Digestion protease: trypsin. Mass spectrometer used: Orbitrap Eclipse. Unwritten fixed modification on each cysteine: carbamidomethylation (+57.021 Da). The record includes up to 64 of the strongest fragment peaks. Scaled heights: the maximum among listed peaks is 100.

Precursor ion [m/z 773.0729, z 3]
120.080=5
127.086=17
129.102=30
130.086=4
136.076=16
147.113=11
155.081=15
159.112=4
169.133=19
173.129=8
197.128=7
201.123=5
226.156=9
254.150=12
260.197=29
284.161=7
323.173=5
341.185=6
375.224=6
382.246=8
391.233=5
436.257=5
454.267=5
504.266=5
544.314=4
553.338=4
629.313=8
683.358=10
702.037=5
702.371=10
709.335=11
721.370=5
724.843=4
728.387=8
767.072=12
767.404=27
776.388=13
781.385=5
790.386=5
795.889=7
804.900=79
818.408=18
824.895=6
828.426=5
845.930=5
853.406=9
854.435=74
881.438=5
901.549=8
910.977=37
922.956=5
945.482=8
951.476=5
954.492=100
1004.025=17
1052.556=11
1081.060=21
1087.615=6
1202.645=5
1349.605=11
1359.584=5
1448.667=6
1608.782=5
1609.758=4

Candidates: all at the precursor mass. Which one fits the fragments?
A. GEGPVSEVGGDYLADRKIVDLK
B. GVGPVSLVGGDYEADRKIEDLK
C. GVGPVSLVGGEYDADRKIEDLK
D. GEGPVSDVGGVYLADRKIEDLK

C fits best. Matching b and y ions: 3 for A, 16 for B, 18 for C and 7 for D.

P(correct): 99%
Peak labels: [(147.113, "y1"), (260.197, "y2"), (375.224, "y3"), (504.266, "y4"), (901.549, "y7"), (1087.615, "y9"), (544.314, "y9^2+"), (1202.645, "y10"), (683.358, "y11^2+"), (776.388, "y13^2+"), (1608.782, "y14"), (804.900, "y14^2+"), (854.435, "y15^2+"), (910.977, "y16^2+"), (954.492, "y17^2+"), (1004.025, "y18^2+"), (1052.556, "y19^2+"), (702.037, "y19^3+"), (1081.060, "y20^2+"), (130.086, "y1-NH3"), (795.889, "y14-H2O^2+"), (845.930, "y15-NH3^2+"), (945.482, "y17-H2O^2+"), (129.102, "a2"), (767.072, "precursor-H2O^3+"), (767.404, "precursor-NH3^3+"), (127.086, "internal GP-CO"), (155.081, "internal GP"), (169.133, "internal PV-CO"), (173.129, "internal SL-CO"), (197.128, "internal PV"), (201.123, "internal SL"), (254.150, "internal VGP"), (284.161, "internal PVS"), (341.185, "internal GPVS"), (553.338, "internal PVSLVG"), (136.076, "imm(Y)"), (702.371, "y19^3+ M+1")]